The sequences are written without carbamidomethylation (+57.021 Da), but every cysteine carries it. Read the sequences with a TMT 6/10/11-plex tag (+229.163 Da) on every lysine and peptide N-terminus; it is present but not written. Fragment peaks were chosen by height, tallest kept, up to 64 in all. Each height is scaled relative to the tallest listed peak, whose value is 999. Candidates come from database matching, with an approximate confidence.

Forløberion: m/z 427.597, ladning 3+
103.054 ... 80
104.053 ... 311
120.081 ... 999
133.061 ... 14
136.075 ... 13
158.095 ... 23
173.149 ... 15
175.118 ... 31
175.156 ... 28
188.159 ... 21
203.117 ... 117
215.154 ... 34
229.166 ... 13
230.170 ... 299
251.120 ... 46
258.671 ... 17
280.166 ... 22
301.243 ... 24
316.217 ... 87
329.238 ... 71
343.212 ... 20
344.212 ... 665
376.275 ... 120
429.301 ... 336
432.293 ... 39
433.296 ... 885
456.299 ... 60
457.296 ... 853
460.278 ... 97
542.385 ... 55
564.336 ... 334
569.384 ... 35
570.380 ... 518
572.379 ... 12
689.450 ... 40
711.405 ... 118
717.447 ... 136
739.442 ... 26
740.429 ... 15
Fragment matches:
y1 +K: 376.275
y2 +G: 433.296
y3 +M: 564.336
y4 +F: 711.405
b1 +N: 344.212
b2 +I: 457.296
b3 +L: 570.380
b4 +F: 717.447
a1: 316.217
a2: 429.301
a3: 542.385
a4: 689.450
M immonium: 104.053
F immonium: 120.081
cleaved tag: 230.170
Ranking:
1. NILFMGK: 0.99
Modified residues: only the fixed ones
Chemical formula: C54[13C]8H103N11[15N]2O13S
Calculated mass: 1279.7728 Da
Cleavages seen: 6 of 6
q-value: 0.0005
Source protein: Serpin domain-containing protein (SERPINA4, A0ABI7Y024)
Protein positions: 472-478
Protein's organism: Felis catus

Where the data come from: Sample from Felis catus. The sample: material: serum. Proteins were digested with trypsin. Analysis was carried out on Q Exactive.